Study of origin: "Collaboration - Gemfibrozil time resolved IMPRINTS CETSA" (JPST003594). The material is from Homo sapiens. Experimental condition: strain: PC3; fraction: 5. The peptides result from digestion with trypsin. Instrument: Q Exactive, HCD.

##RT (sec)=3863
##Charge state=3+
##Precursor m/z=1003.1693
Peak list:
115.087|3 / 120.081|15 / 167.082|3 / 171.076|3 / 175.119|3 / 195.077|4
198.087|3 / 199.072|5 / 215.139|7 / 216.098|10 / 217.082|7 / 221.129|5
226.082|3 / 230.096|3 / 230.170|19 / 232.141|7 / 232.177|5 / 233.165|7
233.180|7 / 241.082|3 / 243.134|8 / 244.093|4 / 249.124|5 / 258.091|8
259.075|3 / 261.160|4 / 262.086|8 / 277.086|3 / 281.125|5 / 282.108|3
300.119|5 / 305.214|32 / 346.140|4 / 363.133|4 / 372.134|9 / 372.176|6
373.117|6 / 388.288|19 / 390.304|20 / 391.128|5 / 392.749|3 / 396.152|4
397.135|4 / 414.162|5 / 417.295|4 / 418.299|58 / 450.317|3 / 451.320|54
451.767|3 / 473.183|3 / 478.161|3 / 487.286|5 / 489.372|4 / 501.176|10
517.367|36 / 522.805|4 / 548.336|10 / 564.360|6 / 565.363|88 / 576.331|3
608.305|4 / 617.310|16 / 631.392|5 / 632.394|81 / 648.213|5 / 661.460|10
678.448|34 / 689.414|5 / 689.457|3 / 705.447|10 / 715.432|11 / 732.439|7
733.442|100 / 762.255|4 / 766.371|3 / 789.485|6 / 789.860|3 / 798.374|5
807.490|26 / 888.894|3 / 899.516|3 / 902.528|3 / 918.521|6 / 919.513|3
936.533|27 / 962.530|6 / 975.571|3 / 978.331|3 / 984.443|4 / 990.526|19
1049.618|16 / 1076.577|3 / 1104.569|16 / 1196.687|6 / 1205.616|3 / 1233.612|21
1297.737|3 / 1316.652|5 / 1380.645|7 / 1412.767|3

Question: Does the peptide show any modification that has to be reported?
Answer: Yes (a TMTpro tag on the N-terminus, carbamidomethylation on C6, oxidation on M9 and a TMTpro tag on K20).

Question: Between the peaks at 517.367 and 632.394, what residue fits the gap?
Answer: The spacing of 115.027 matches aspartate (D), whose residue mass is 115.027.

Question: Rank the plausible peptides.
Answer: {"[+304.2071]-IVDTPC[+57.0215]NEM[+15.9949]NTDTFLEEINK[+304.2071]": "near certain"}

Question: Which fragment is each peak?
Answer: 733.442 -> b4; 565.363 -> y2; 632.394 -> b3; 418.299 -> b1; 451.320 -> y1; 517.367 -> b2; 678.448 -> y3; 305.214 -> intact tag; 936.533 -> y5; 807.490 -> y4; 1233.612 -> b8; 390.304 -> a1; 990.526 -> b6; 1104.569 -> b7; 1049.618 -> y6; 120.081 -> imm. F; 715.432 -> b4-H2O; 216.098 -> internal NT; 501.176 -> internal PC[+57.0215]NE; 705.447 -> a4; 548.336 -> y2-NH3; 372.134 -> internal PC[+57.0215]N; 262.086 -> internal M[+15.9949]N; 243.134 -> internal LE; 258.091 -> internal PC[+57.0215]; 1380.645 -> b9; 217.082 -> internal DT; 215.139 -> internal LE-CO; 233.165 -> internal FL-CO; 918.521 -> y5-H2O; 373.117 -> internal NEM[+15.9949]-H2O; 962.530 -> a6; 1196.687 -> y7; 372.176 -> internal LEE; 789.485 -> y4-H2O; 249.124 -> internal TF; 391.128 -> internal NEM[+15.9949]; 221.129 -> internal TF-CO; 648.213 -> internal PC[+57.0215]NEM[+15.9949]; 199.072 -> internal DT-H2O; 1316.652 -> b9-CH4SO; 244.093 -> internal NE; 261.160 -> internal FL; 363.133 -> internal M[+15.9949]NT; 762.255 -> internal PC[+57.0215]NEM[+15.9949]N; 489.372 -> a2; 919.513 -> y5-NH3; 230.096 -> internal PC[+57.0215]-CO; 226.082 -> internal NE-H2O; 259.075 -> internal EM[+15.9949]-H2O; 1297.737 -> y8; 473.183 -> internal TPC[+57.0215]N; 1412.767 -> y9; 198.087 -> internal NT-H2O; 478.161 -> internal M[+15.9949]NTD; 277.086 -> internal EM[+15.9949]; 1205.616 -> a8; 1076.577 -> a7